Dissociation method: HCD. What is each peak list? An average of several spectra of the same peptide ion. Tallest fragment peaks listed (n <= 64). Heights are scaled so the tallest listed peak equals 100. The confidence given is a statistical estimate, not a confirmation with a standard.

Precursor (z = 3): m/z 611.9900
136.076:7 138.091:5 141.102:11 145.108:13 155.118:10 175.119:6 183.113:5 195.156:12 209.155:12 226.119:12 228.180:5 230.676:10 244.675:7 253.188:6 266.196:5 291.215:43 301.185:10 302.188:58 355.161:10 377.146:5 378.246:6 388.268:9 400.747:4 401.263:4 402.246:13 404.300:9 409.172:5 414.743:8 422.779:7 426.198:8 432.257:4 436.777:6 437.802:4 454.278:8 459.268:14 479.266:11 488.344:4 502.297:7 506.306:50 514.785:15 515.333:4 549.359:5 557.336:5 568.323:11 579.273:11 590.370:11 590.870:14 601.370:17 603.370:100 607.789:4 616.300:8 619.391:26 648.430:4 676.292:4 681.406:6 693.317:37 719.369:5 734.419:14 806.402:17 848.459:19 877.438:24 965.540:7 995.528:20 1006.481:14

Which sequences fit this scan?
1) [iTRAQ4plex]-K[iTRAQ4plex]ADPQEAINC[Carbamidomethyl]LMR (prob. 99%)

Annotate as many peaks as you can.
603.370	b3
302.188	b3++
693.317	y5
877.438	y7
806.402	y6
514.785	b7++
1006.481	y8
145.108	intact tag
209.155	b1++
226.119	int(PQ)
479.266	b6++
579.273	y4
355.161	int(PQE)
414.743	b5++
616.300	y10++
426.198	int(PQEA)
244.675	b2++
175.119	y1
607.789	y10-NH3++
676.292	y5-NH3
488.344	b2

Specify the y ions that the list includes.
y1, y4, y5, y6, y7, y8 and y10.

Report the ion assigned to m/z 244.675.
The peak at m/z 244.675 is the ion b2++, which here means the first 2 residues (KA), charge 2+.

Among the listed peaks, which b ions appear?
b1, b2, b3, b5, b6 and b7.